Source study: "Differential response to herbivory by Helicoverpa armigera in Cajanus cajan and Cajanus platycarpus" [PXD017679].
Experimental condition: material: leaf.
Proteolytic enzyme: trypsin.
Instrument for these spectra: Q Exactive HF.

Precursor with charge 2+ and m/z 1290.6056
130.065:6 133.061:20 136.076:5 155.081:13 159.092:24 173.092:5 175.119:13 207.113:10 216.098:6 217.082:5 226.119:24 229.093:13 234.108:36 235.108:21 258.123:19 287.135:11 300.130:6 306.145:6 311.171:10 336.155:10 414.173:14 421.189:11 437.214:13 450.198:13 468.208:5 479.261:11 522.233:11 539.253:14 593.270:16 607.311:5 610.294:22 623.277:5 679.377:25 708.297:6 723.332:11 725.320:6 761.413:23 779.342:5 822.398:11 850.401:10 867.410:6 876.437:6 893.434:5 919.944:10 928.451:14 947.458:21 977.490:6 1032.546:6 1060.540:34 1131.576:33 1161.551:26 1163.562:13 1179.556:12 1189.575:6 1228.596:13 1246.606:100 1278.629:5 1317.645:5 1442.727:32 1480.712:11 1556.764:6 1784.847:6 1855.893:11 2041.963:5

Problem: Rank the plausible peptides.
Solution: GPLENLADHLADPVNNNAWAYATN (prob. 99%)

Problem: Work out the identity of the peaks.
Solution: y1 = 133.06; y2 = 234.11; y4 = 468.21; y6 = 725.32; b2 = 155.08; b9 = 947.46; b10 = 1060.54; b11 = 1131.58; b12 = 1246.61; b14 = 1442.73; b15 = 1556.76; b17 = 1784.85; b18 = 1855.89; b18^2+ = 928.45; b19 = 2041.96; y2-H2O = 216.10; y2-NH3 = 217.08; y3-H2O = 287.14; y4-H2O = 450.20; y6-NH3 = 708.30; y7-NH3 = 779.34; b6-NH3 = 607.31; b12-H2O = 1228.60; b18-NH3^2+ = 919.94; a10 = 1032.55; int(AT) = 173.09; int(AY-CO) = 207.11; int(NN) = 229.09; int(AY) = 235.11; int(AW) = 258.12; int(NNA) = 300.13; int(AYA) = 306.15; int(PVN) = 311.17; int(YAT) = 336.16; int(NNNA) = 414.17; int(WAY) = 421.19; int(LADH) = 437.21; int(PVNNN) = 539.25; int(PVNNNA) = 610.29; Imm-Y = 136.08; Imm-W = 159.09